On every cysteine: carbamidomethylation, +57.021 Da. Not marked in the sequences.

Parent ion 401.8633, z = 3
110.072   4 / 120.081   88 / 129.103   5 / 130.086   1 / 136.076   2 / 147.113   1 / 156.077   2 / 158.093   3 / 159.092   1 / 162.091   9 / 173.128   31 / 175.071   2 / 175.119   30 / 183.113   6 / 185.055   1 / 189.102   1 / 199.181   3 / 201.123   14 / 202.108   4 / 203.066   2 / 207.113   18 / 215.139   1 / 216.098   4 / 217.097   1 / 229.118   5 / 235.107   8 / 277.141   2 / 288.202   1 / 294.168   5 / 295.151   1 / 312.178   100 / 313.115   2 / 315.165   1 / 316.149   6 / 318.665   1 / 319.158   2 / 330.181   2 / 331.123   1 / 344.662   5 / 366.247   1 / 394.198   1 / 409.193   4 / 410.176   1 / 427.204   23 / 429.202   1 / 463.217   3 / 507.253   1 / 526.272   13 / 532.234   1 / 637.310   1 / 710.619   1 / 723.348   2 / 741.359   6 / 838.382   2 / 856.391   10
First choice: FSLDSQVN[Deamidated]HR (99%)
Modified residues: deamidation on N8; Molecular formula: C51H78N16O18; Calculated monoisotopic mass: 1202.5680 Da; Mass error: +0.1 ppm; Explained intensity: 90%; Protein match: Probable helicase senataxin (SETX, Q7Z333); Protein's organism: Homo sapiens; Neutral mass: 1202.568 Da
Assignments:
m/z 175.119: y1
m/z 312.178: y2
m/z 427.204: y3
m/z 526.272: y4
m/z 741.359: y6
m/z 856.391: y7
m/z 235.107: b2
m/z 463.217: b4
m/z 158.093: y1-17
m/z 294.168: y2-18
m/z 295.151: y2-17
m/z 409.193: y3-18
m/z 410.176: y3-17
m/z 637.310: y5-17
m/z 319.158: y5-17^2
m/z 723.348: y6-18
m/z 838.382: y7-18
m/z 217.097: b2-18
m/z 330.181: b3-18
m/z 532.234: b5-18
m/z 207.113: a2
m/z 173.128: int. SL-28
m/z 175.071: int. DS-28
m/z 183.113: int. SL-18
m/z 185.055: int. DS-18
m/z 201.123: int. SL
m/z 203.066: int. DS
m/z 216.098: int. SQ
m/z 229.118: int. LD
m/z 313.115: int. DSQ-18
m/z 315.165: int. SQV
m/z 316.149: int. SLD
m/z 331.123: int. DSQ
m/z 110.072: Imm-H
m/z 120.081: Imm-F

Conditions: The sample was prepared from Homo sapiens. Cleaved with trypsin. Frag. method: HCD.